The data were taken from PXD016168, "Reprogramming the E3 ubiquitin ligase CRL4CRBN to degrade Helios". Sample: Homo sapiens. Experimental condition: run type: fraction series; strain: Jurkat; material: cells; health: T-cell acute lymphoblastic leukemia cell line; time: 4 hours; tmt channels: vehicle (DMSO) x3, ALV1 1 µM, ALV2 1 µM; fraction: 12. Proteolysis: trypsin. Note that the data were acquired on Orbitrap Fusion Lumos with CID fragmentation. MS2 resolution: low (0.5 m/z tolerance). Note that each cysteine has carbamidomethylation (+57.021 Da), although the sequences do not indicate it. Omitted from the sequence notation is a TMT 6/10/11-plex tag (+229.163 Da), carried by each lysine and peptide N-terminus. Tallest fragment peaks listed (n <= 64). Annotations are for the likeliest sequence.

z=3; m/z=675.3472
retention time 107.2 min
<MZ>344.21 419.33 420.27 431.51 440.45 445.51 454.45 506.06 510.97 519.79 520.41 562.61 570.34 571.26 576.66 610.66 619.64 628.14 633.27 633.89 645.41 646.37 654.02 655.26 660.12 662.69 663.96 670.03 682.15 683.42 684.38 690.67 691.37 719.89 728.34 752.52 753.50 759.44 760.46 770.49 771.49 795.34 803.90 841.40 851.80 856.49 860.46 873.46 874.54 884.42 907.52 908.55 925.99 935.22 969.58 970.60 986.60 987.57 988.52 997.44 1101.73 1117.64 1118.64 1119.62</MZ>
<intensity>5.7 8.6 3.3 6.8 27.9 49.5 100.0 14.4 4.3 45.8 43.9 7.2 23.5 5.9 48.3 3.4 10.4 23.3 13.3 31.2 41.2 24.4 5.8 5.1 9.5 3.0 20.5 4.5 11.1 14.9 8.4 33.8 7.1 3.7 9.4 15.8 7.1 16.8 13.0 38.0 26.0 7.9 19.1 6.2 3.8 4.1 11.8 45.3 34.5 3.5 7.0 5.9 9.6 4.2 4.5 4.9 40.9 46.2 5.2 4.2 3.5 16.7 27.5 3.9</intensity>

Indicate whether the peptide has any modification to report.
No modification to report.

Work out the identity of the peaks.
y3 = 419.33, y5 = 645.41, y6 = 759.44, y7 = 873.46, y8 = 986.60, y9 = 1117.64, y10++ = 628.14, y12++ = 728.34, b1 = 344.21, b3 = 570.34, b4 = 683.42, b5 = 770.49, b6 = 907.52, b6++ = 454.45, b7++ = 519.79, b8++ = 576.66, b9++ = 633.27, b10++ = 690.67, b12++ = 803.90, y7-NH3 = 856.49, y8-NH3 = 969.58, b5-H2O = 752.52, y3 isotope = 420.27, b3 isotope = 571.26, b4 isotope = 684.38

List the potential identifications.
NPEISHMLNNPELMR
Certainty: near certain, 99%

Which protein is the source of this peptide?
Ubiquilin-4 (UBQLN4, Q9NRR5), residues 232 to 246.

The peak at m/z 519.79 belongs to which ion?
The peak at m/z 519.79 is assigned to b7++, which represents the first 7 residues (NPEISHM), charge 2+.